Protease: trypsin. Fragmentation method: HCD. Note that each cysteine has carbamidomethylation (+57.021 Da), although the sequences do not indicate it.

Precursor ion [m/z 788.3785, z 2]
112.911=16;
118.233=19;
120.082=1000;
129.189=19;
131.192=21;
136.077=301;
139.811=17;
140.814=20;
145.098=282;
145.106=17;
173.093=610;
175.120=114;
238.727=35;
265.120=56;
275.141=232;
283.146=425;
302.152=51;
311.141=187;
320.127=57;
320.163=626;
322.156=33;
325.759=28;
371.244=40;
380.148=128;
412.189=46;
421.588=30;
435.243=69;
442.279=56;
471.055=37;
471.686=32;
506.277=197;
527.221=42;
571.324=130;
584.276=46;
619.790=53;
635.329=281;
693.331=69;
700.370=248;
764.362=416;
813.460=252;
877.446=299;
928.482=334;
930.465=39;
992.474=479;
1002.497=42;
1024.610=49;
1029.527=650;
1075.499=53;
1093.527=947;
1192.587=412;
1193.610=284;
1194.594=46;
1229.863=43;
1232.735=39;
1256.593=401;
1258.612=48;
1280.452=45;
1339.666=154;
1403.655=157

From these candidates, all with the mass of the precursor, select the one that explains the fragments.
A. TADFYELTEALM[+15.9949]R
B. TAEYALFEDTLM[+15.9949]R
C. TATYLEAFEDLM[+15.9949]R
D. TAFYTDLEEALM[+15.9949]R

D. Matched fragment ions of the b and y series: 7 for A, 5 for B, 5 for C and 14 for D.

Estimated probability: 99%
Fragment ions:
F immonium 120.08
Y immonium 136.08
a2 145.10
b2 173.09
y1 175.12
internal-YT 265.12
internal-FY-CO 283.15
b3-H2O 302.15
internal-FY 311.14
b3 320.16
y2 322.16
y3-CH4SO 371.24
internal-YTD 380.15
internal-FYT 412.19
y3 435.24
y4-CH4SO 442.28
y4 506.28
internal-FYTD 527.22
y5-CH4SO 571.32
b5 584.28
y10-H2O^2 619.79
y5 635.33
y11-H2O^2 693.33
y6-CH4SO 700.37
y6 764.36
y7 877.45
y8-CH4SO 928.48
y8 992.47
y9-CH4SO 1029.53
y9 1093.53
y10-CH4SO 1192.59
y10 1256.59
y11-CH4SO 1339.67
y11 1403.66